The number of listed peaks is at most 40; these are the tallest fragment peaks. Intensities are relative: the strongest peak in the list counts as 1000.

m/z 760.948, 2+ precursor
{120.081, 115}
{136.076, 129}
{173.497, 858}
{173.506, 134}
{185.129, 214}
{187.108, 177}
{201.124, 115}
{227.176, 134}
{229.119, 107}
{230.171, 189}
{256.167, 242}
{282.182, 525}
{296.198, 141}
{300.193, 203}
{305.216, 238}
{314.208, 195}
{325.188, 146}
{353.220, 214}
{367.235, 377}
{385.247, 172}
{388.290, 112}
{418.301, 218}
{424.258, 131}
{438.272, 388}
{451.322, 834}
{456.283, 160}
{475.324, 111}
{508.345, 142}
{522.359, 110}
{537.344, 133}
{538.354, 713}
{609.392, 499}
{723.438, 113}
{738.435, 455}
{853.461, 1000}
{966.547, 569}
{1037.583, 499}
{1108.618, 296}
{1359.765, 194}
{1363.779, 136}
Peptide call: VSILAAIDEASK(tmtpro), very strong
PTMs: a TMTpro tag on K12 | Formula: C61[13C]7H118N14[15N]2O22 | Bonds covered: 10 of 11 | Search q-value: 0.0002 | Taxon: Bos taurus | Neutral mass: 1519.881 Da | Order taken from the database: V1-S2
Fragment annotation:
{120.081, 115} = ?
{136.076, 129} = ?
{173.497, 858} = ?
{173.506, 134} = ?
{185.129, 214} = int LA
{187.108, 177} = b(2)
{201.124, 115} = int SI
{227.176, 134} = int IL
{229.119, 107} = int ID
{230.171, 189} = ?
{256.167, 242} = int LAA
{282.182, 525} = b(3)-H2O
{296.198, 141} = int SIL-H2O
{300.193, 203} = b(3)
{305.216, 238} = tag ion
{314.208, 195} = int SIL
{325.188, 146} = ?
{353.220, 214} = ?
{367.235, 377} = ?
{385.247, 172} = int SILA
{388.290, 112} = ?
{418.301, 218} = ?
{424.258, 131} = ?
{438.272, 388} = ?
{451.322, 834} = y(1)
{456.283, 160} = ?
{475.324, 111} = ?
{508.345, 142} = ?
{522.359, 110} = ?
{537.344, 133} = b(6)-H2O
{538.354, 713} = y(2)
{609.392, 499} = y(3)
{723.438, 113} = ?
{738.435, 455} = y(4)
{853.461, 1000} = y(5)
{966.547, 569} = y(6)
{1037.583, 499} = y(7)
{1108.618, 296} = y(8)
{1359.765, 194} = ?
{1363.779, 136} = ?

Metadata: Sample origin: Mus musculus. Digested with trypsin. The measurements used Orbitrap Fusion as the mass spectrometer and HCD for fragmentation.